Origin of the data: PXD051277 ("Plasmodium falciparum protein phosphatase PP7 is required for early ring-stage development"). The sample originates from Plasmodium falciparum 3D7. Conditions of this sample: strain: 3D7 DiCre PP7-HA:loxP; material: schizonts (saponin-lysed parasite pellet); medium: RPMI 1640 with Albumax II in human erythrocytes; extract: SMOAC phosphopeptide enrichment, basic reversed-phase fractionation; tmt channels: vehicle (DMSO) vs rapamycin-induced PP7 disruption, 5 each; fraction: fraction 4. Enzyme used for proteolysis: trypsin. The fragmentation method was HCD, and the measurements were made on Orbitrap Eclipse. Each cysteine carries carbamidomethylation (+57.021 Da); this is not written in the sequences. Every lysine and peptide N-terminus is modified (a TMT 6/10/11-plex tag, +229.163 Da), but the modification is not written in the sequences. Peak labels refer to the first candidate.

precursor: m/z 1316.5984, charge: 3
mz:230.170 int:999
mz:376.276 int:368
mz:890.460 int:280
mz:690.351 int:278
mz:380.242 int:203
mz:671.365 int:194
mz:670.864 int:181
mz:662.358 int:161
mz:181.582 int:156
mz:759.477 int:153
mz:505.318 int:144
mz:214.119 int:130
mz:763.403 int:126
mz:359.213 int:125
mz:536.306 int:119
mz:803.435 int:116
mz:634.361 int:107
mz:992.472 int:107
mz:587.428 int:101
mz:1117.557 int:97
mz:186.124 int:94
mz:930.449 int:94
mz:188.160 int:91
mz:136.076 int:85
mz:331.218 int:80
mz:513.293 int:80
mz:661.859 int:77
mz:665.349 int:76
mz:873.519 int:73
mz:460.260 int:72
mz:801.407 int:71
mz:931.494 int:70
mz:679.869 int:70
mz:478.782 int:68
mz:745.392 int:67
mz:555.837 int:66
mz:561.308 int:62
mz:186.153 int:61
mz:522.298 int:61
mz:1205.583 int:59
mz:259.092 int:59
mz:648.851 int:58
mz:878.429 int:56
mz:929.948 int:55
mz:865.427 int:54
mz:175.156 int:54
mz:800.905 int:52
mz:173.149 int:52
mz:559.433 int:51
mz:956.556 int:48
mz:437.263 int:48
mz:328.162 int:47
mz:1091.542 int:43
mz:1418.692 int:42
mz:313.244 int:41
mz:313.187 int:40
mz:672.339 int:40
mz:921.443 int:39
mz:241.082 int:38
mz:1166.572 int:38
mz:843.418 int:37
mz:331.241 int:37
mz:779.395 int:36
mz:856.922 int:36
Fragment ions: {"y1 +K": 376.276, "y2 +E": 505.318, "y3 +E": 634.361, "y4 +E": 763.403, "y5 +D": 878.429, "y6 +N": 992.472, "y7 +V": 1091.542, "y8 +N": 1205.583, "y10 +NV": 1418.692, "b1 +K": 587.428, "b3 +GD": 759.477, "b3++": 380.242, "b4 +N": 873.519, "b4++": 437.263, "y4-H2O": 745.392, "b5-H3PO4": 956.556, "b5-H3PO4++": 478.782, "b6-H3PO4++": 522.298, "b9-H3PO4++": 679.869, "a1": 559.433, "internal VNV": 313.187, "internal NVN": 328.162, "Y immonium": 136.076, "intact tag": 230.170}
Peptide matches:
  KGDNT(+79.97)SLSDMEEEY(+79.97)VNVNVNVNDEEEK, 0.80
  KGDNT(+79.97)SLS(+79.97)DMEEEYVNVNVNVNDEEEK, 0.10
  KGDNTS(+79.97)LSDMEEEY(+79.97)VNVNVNVNDEEEK, 0.05
Localization is not certain.
Organism: Plasmodium falciparum